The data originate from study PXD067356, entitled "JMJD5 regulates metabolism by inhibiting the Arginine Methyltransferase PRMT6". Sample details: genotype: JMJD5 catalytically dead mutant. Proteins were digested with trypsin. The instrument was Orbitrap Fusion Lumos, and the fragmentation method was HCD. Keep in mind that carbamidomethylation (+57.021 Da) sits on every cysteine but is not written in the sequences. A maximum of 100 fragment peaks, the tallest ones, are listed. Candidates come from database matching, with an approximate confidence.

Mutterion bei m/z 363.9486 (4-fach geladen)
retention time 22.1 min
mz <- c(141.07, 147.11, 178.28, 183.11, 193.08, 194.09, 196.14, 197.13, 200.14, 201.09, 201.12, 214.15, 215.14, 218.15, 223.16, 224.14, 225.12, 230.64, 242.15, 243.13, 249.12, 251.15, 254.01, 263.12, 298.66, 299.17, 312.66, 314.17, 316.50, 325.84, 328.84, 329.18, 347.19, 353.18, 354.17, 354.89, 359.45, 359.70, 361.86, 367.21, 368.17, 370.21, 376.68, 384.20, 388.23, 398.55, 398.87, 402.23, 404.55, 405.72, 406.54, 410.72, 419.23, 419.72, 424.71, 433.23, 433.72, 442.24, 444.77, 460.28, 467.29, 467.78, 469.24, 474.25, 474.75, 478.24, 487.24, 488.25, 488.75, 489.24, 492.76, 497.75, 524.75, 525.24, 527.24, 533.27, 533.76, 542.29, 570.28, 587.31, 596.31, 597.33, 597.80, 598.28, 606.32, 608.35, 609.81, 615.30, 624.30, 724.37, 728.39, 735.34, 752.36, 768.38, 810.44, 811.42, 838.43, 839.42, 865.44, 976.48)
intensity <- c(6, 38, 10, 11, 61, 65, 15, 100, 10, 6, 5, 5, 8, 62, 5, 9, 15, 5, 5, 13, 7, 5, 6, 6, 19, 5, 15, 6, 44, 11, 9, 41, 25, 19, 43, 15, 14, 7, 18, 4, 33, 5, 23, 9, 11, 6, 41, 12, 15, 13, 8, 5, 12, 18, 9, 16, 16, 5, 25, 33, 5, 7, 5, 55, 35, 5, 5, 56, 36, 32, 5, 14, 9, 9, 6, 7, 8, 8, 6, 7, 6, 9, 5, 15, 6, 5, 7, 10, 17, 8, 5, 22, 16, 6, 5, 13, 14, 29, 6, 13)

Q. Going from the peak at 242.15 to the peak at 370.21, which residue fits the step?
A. The spacing comes out at 128.06. That corresponds to glutamine (Q), residue mass 128.06.

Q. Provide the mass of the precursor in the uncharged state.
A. 1451.765 Da, which is the difference m/z − 1.00728 multiplied by 4.

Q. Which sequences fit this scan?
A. QLQVRCAHIEAK
Certainty: 99%

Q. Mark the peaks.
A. y1 at 147.11 | y2-H2O at 200.14 | y2-NH3 at 201.12 | a2 at 214.15 | y2 at 218.15 | b2-H2O at 224.14 | b2-NH3 at 225.12 | y4++ at 230.64 | b2 at 242.15 | y5++ at 299.17 | int(IEA) at 314.17 | y8+++ at 328.84 | y3-H2O at 329.18 | y3 at 347.19 | b3-NH3 at 353.18 | precursor-H2O++++ at 359.45 | precursor-H2O++++ isotope at 359.70 | y9+++ at 361.86 | b3 at 370.21 | b6-H2O++ at 384.20 | y10+++ at 404.55 | b7-H2O++ at 419.72 | y11+++ at 442.24 | y4 at 460.28 | int(VRCA) at 487.24 | b8-H2O++ at 488.25 | b8-NH3++ at 488.75 | y8++ at 492.76 | int(RCAH) at 525.24 | y9++ at 542.29 | y5 at 597.33 | y10-NH3++ at 597.80 | y10++ at 606.32 | b5-NH3 at 608.35 | b10-NH3++ at 609.81 | b6-NH3 at 768.38 | b7-H2O at 838.43 | b7-NH3 at 839.42 | b8-NH3 at 976.48

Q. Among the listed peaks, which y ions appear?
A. y1, y2, y3, y4, y5, y8, y9, y10 and y11.